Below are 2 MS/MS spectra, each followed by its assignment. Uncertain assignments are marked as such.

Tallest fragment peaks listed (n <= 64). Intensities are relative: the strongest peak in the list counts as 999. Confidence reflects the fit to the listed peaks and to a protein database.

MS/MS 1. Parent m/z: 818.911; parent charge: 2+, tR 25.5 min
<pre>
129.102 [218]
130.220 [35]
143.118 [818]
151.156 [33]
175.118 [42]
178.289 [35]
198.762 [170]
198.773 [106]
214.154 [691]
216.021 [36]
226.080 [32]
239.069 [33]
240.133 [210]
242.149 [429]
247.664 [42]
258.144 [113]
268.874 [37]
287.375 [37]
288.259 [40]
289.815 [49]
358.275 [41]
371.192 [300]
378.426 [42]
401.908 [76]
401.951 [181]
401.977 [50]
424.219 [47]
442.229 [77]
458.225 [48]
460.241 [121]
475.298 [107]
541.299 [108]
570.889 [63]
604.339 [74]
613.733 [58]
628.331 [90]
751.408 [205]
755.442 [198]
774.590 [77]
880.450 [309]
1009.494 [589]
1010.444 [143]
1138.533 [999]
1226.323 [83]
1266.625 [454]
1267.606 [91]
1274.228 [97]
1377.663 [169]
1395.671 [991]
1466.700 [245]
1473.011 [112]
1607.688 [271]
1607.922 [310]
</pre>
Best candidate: (cam)-LAEKEEEFEATRK
Confidence: favoured, 80%
Runners-up: none of these (outside chance, 20%)
Interpreted peaks: 129.102 [y1-H2O] | 143.118 [a1] | 214.154 [a2] | 240.133 [internal EK-H2O] | 242.149 [b2] | 258.144 [internal EK] | 371.192 [b3] | 458.225 [internal AEKE] | 475.298 [y4] | 604.339 [y5] | 628.331 [b5] | 751.408 [y6] | 880.450 [y7] | 1009.494 [y8] | 1138.533 [y9] | 1266.625 [y10] | 1377.663 [y11-H2O] | 1395.671 [y11] | 1466.700 [y12]

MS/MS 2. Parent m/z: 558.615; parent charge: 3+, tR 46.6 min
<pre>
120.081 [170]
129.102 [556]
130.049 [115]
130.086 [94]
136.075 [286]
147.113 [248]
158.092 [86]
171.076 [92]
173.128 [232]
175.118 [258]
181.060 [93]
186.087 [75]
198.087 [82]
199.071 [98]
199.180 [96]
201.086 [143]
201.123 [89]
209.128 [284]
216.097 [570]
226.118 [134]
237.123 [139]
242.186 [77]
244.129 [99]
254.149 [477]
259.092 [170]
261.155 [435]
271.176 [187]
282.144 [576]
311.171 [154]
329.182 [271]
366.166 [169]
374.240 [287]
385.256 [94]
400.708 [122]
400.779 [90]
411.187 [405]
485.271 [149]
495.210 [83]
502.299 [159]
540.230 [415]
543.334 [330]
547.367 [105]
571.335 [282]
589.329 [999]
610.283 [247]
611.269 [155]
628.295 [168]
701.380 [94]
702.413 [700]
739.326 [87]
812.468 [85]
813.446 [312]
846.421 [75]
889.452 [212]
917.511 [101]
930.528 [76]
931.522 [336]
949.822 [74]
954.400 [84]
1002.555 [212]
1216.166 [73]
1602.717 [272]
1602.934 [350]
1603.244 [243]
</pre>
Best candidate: (cam)-QLEEAESQLSQLNK
Confidence: uncertain, 50%
Runners-up: none of these (uncertain, 50%)
Interpreted peaks: 129.102 [y1-H2O] | 130.086 [y1-NH3] | 147.113 [y1] | 158.092 [a1] | 173.128 [internal LS-CO] | 186.087 [b1] | 198.087 [internal SQ-H2O] | 201.086 [internal EA] | 201.123 [internal LS] | 216.097 [internal SQ] | 244.129 [y2-NH3] | 259.092 [internal EE] | 261.155 [y2] | 271.176 [a2] | 282.144 [b2-NH3] | 311.171 [internal SQL-H2O] | 329.182 [internal SQL] | 374.240 [y3] | 411.187 [b3-NH3] | 485.271 [y4-NH3] | 502.299 [y4] | 540.230 [b4-NH3] | 589.329 [y5] | 610.283 [b5-H2O] | 611.269 [b5-NH3] | 628.295 [b5] | 702.413 [y6] | 739.326 [b6-H2O] | 812.468 [y7-H2O] | 813.446 [y7-NH3] | 917.511 [y8]

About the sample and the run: Sample organism: Schistosoma mansoni. Protein digestion was performed with trypsin. MS instrument: Q Exactive HF.